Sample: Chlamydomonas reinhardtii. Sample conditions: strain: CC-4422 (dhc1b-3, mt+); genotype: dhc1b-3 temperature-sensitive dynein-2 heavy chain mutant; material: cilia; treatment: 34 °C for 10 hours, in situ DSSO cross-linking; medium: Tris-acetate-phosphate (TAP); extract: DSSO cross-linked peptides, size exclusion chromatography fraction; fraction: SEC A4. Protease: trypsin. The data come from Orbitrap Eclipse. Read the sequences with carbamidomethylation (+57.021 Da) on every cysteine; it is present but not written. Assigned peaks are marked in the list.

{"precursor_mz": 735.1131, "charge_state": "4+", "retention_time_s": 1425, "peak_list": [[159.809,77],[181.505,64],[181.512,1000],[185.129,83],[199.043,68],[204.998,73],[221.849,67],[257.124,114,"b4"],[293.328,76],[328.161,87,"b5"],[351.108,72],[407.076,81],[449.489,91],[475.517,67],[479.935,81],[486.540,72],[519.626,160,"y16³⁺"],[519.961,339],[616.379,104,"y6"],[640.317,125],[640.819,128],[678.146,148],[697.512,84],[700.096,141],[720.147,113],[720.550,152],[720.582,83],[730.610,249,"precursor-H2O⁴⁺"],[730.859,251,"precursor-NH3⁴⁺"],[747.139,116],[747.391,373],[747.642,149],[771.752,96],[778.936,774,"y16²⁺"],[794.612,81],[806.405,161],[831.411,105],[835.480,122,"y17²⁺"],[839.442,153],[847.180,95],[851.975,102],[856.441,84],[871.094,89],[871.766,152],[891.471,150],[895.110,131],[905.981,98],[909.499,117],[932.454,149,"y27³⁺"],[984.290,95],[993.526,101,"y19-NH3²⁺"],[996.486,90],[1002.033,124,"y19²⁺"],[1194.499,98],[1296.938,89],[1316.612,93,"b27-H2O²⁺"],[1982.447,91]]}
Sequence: AAGGATCAQM[Oxidation]WM[Oxidation]IPGAHALAHSVGVTALR
Confidence in the match: 0.90
Molecular formula: C125H201N39O37S3
Error: +0.9 ppm
Explained intensity: 28%
Source protein: Uncharacterized protein (CHLRE_17g728650v5, A0A2K3CQT7)
Location: 399-427
Residues the ladder does not order: T6-M10, W11-M12, P14-V23, G24-R29